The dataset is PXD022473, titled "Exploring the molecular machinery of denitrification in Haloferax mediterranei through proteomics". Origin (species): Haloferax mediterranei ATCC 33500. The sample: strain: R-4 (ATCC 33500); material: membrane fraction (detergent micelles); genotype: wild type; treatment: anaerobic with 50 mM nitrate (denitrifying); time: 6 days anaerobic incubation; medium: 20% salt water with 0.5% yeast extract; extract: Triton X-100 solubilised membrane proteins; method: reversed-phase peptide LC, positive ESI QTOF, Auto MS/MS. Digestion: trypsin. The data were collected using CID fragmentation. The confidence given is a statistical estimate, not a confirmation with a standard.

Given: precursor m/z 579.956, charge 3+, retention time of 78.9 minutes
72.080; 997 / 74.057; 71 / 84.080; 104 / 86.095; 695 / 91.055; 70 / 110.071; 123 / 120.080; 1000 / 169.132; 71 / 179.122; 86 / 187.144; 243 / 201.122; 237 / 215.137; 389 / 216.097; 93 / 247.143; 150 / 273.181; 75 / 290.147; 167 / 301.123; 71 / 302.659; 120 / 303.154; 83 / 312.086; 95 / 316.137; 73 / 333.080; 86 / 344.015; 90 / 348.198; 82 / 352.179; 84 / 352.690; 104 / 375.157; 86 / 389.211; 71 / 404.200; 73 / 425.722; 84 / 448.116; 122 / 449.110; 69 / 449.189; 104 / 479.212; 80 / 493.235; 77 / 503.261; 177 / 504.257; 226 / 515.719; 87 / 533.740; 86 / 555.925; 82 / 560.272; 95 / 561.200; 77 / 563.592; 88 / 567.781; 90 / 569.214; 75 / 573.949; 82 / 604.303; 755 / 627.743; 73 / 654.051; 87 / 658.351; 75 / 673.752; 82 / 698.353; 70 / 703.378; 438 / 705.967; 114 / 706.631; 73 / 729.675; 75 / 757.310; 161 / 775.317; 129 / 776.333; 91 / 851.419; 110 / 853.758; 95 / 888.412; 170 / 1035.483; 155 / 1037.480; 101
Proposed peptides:
- TLIC(cam)GDDLFVTNVDR | 99%
Molecular formula: C74H120N20O26S
Calculated mass: 1736.8403 Da
Protein match: Enolase (eno, I3R8A0)
Location: 295-309
Organism: Haloferax mediterranei
Measured neutral mass: 1736.846 Da
Annotated peaks: 72.080 [imm(V)], 86.095 [imm(L/I)], 120.080 [imm(F)], 187.144 [a2], 201.122 [internal VT], 215.137 [b2], 216.097 [internal TN], 247.143 [internal FV], 290.147 [y2], 302.659 [y5^2+], 389.211 [y3], 425.722 [y7^2+], 448.116 [internal C(cam)GDD], 503.261 [y4], 573.949 [precursor-H2O^3+], 604.303 [y5], 703.378 [y6], 757.310 [b7-H2O], 775.317 [b7], 888.412 [b8], 1035.483 [b9]